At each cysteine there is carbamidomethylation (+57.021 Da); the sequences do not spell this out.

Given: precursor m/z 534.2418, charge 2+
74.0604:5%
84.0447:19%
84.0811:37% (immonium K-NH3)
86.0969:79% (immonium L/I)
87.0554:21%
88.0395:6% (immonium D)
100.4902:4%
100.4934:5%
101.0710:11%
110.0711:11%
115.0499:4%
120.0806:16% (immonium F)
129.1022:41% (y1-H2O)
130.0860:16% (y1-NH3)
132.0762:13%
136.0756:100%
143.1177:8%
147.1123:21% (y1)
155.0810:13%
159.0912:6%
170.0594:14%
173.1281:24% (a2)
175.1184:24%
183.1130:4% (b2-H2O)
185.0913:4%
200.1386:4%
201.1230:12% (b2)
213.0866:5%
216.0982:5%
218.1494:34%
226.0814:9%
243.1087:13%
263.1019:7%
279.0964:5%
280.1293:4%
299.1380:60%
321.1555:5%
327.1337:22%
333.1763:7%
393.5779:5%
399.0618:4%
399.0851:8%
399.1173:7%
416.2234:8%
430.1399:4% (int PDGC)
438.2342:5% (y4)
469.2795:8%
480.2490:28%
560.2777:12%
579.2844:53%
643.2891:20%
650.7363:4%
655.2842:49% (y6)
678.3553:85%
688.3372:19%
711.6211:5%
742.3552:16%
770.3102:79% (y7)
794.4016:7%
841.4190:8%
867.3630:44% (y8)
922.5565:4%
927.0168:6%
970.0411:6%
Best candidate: LSPDGCFGSK
Posterior probability: 99%
Other contenders: nothing close
Modifications: only the fixed ones | Formula: C45H70N12O16S | Calculated mass: 1066.4753 Da | Precursor mass error: -5.9 ppm | Matched intensity: 37% | Organism: Schistosoma mansoni | Precursor neutral mass: 1066.469 Da

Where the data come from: Sample: Schistosoma mansoni. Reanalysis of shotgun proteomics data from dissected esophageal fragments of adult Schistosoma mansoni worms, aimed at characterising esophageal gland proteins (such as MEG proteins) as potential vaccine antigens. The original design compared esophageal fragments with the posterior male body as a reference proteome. Recorded for this sample: material: esophageal fragment of adult worm; time: adult, 45 days after mouse infection. Proteolysis was carried out with trypsin. Source instrument: Q Exactive HF.